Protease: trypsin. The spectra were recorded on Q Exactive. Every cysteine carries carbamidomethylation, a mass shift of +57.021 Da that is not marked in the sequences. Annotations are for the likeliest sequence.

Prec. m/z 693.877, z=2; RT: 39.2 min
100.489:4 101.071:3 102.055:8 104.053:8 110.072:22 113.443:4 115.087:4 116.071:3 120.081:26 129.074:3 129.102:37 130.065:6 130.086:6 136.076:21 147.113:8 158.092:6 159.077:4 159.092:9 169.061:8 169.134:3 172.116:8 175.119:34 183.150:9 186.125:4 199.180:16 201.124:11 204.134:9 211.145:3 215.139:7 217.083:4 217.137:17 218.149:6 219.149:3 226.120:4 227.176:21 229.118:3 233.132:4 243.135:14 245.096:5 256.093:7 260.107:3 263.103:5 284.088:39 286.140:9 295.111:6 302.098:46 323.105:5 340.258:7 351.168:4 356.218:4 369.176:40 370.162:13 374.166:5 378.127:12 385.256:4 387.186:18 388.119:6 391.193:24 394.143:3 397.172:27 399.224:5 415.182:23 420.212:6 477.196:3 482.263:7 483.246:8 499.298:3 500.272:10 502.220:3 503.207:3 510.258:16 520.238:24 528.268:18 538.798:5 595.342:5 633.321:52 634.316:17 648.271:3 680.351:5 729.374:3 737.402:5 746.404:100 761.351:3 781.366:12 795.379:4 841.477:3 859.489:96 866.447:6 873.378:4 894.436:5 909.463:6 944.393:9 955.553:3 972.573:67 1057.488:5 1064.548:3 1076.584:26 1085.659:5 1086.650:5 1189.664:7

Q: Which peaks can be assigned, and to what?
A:
- y6, 746.40
- y7, 859.49
- y8, 972.57
- y5, 633.32
- b3, 302.10
- b3-H2O, 284.09
- y1, 175.12
- b4-H2O, 397.17
- y4, 520.24
- y3, 391.19
- b4, 415.18
- int. IL, 227.18
- a4, 387.19
- b5, 528.27
- b5-H2O, 510.26
- int. IL-CO, 199.18
- int. LE, 243.14
- int. DI-CO, 201.12
- a5, 500.27
- int. GDI, 286.14
- a1, 102.06
- b2-H2O, 169.06
- int. ILI, 340.26
- int. LE-CO, 215.14
- y1-NH3, 158.09
- y3-NH3, 374.17
- y9, 1085.66
- int. GDIL, 399.22
- int. LLE, 356.22
- int. ES, 217.08
- a2, 159.08
- y6-NH3, 729.37
- int. DI, 229.12
- y7-H2O, 841.48
- y8-NH3, 955.55
- y4-NH3, 503.21

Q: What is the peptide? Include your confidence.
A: EGDILILLESER (prob. 0.99)

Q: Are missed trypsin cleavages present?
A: Zero missed sites.

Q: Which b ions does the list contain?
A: b3, b4 and b5.

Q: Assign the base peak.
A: m/z 746.404 is identified as y6, representing the last 6 residues (LLESER), charge 1+.

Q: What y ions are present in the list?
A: y1, y3, y4, y5, y6, y7, y8 and y9.